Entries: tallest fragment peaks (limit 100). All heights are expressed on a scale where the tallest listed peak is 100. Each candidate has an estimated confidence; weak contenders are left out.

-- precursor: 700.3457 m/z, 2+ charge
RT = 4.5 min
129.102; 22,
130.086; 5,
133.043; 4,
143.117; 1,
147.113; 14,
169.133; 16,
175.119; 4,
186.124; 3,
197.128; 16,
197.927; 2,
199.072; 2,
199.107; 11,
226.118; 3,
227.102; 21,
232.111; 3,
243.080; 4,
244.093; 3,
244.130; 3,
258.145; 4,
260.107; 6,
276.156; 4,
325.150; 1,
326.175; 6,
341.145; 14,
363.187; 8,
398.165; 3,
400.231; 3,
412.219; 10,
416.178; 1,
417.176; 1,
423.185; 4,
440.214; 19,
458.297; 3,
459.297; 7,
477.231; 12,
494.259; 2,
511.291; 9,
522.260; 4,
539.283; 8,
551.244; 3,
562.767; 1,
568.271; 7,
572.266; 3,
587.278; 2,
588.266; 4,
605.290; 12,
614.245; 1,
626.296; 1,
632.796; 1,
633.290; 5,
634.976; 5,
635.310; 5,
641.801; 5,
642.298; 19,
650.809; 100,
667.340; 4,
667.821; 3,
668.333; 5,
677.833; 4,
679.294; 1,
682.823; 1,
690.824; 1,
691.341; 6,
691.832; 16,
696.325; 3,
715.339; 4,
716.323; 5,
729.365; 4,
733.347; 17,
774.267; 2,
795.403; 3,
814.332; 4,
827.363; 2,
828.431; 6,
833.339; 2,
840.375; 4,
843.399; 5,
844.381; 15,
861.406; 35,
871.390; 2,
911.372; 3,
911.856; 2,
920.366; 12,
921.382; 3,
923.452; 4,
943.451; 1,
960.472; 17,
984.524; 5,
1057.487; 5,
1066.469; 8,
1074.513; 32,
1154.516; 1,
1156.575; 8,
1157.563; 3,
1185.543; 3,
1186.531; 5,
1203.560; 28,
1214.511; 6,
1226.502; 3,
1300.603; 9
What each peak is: y1 +K at 147.113; y2 +E at 276.156; y3 +S at 363.187; y4 +N at 477.231; y5 +Q at 605.290; y6 +Q at 733.347; y7 +Q at 861.406; y8 +V at 960.472; y9 +N at 1074.513; y10 +E at 1203.560; y11 +P at 1300.603; y11²⁺ at 650.809; b2 +VP at 197.128; b3 +E at 326.175; b4 +N at 440.214; b5 +V at 539.283; b6 +Q at 667.340; b7 +Q at 795.403; b8 +Q at 923.452; y1-H2O at 129.102; y1-NH3 at 130.086; y2-H2O at 258.145; y5-H2O at 587.278; y5-NH3 at 588.266; y6-H2O at 715.339; y6-NH3 at 716.323; y7-H2O at 843.399; y7-NH3 at 844.381; y8-NH3 at 943.451; y9-NH3 at 1057.487; y10-H2O at 1185.543; y10-NH3 at 1186.531; y11-H2O²⁺ at 641.801; y11-NH3²⁺ at 642.298; b4-NH3 at 423.185; b5-NH3 at 522.260; a2 at 169.133; a4 at 412.219; a5 at 511.291; prec-H2O²⁺ at 691.341; prec-NH3²⁺ at 691.832; internal PE-CO at 199.107; internal PE at 227.102; internal EN at 244.093; internal PEN at 341.145; internal PENVQ at 568.271
Leading candidate: VPENVQQQNSEK
Match confidence: 0.99
Modified residues: none; Theoretical neutral mass: 1398.6739 Da; Intensity explained: 76%; Cleavages seen: 11 of 11; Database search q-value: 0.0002

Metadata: Digest: trypsin. Note that fragmentation was by HCD.